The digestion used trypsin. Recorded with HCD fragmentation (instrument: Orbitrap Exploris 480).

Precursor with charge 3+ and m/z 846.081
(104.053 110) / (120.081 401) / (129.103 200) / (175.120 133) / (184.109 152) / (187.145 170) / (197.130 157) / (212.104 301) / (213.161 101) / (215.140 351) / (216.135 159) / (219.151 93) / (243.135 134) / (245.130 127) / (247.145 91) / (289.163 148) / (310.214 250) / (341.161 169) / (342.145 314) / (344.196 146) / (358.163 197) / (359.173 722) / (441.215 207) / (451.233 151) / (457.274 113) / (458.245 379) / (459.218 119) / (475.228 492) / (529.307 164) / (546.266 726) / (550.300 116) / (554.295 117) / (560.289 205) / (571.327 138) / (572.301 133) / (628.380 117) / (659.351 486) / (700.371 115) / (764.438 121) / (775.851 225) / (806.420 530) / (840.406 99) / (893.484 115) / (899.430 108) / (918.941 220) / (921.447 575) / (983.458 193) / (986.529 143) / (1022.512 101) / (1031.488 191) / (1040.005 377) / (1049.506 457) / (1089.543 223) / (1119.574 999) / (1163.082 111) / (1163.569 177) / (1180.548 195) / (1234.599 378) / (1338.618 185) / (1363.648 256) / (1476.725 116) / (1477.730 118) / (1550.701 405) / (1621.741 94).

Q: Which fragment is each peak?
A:
* 104.053 = Imm-M
* 120.081 = Imm-F
* 175.120 = y1
* 184.109 = a2
* 212.104 = b2
* 213.161 = int(VL)
* 215.140 = int(LE-CO)
* 216.135 = int(SK)
* 219.151 = int(FV-CO)
* 243.135 = int(LE)
* 245.130 = int(PF)
* 247.145 = int(FV)
* 289.163 = y2
* 341.161 = b3-H2O
* 342.145 = b3-NH3
* 344.196 = int(PFV)
* 359.173 = b3
* 441.215 = b4-NH3
* 458.245 = b4
* 475.228 = y4
* 546.266 = y5
* 554.295 = b5-NH3
* 571.327 = b5
* 659.351 = y6
* 700.371 = b6
* 775.851 = y14(2+)
* 806.420 = y7
* 840.406 = precursor-NH3(3+)
* 918.941 = y17(2+)
* 921.447 = y8
* 983.458 = y18(2+)
* 986.529 = b9
* 1040.005 = y19(2+)
* 1049.506 = y9
* 1089.543 = y20(2+)
* 1180.548 = y10
* 1338.618 = y12
* 1550.701 = y14
* 1621.741 = y15

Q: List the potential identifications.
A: NPFVLESKAPDGTMQDFLAGENR [99%]

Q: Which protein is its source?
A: Pyruvate:ferredoxin oxidoreductase (poR, Q726T1, Nitratidesulfovibrio vulgaris), residues 1112 to 1134.

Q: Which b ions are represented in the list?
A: b2, b3, b4, b5, b6 and b9.